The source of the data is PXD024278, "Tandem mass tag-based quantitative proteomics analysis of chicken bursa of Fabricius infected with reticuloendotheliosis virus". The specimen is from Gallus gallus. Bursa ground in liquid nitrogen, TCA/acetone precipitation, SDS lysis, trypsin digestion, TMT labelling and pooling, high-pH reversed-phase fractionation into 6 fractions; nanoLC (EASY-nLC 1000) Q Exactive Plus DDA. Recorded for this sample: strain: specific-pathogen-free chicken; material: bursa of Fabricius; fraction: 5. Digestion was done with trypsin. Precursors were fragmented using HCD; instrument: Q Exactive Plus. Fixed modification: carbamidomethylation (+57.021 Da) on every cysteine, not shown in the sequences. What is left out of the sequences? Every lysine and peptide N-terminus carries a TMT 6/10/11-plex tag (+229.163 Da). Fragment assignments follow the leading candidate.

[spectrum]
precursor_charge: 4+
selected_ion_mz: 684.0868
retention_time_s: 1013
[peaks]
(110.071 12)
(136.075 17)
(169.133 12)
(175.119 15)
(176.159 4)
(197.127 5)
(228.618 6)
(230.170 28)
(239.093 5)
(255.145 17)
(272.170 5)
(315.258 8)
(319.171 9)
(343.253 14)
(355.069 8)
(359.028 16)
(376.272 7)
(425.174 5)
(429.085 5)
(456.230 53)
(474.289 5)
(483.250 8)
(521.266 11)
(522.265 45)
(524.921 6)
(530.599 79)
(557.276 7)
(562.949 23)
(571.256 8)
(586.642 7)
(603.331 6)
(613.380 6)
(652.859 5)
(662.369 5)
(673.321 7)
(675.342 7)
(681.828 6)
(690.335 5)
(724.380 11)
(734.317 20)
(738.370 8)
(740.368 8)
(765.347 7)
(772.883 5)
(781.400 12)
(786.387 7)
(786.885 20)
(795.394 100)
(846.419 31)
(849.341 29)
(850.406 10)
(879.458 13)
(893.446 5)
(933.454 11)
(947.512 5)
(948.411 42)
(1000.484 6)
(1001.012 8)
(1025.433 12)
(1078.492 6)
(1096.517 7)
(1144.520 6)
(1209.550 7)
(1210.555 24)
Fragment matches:
y1 +R 175.119
y3 +GS 319.171
y4 +H 456.230
y4^2 228.618
y5 +D 571.256
y6 +Y 734.317
y7 +D 849.341
y7^2 425.174
y8 +V 948.411
y10 +PV 1144.520
b10^2 681.828
b11^2 +L 738.370
b12^2 +N 795.394
b12^3 530.599
b13^3 +P 562.949
b14^2 +V 893.446
y17-H2O^2 933.454
b10-NH3^2 673.321
b12-H2O^2 786.387
b12-NH3^2 786.885
internal PV-CO 169.133
internal PV 197.127
Imm-H 110.071
Imm-Y 136.075
whole tag 230.170
Proposed peptide: RDSFDDRGPSLNPVVDYDHGSR [0.99]
Modifications: only the fixed ones; Calculated monoisotopic mass: 2732.3106 Da; Mass error: +2.8 ppm; Intensity explained: 58%; Cleavages seen: 11 of 21; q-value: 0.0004; Residues the ladder does not order: R1-S10, G20-S21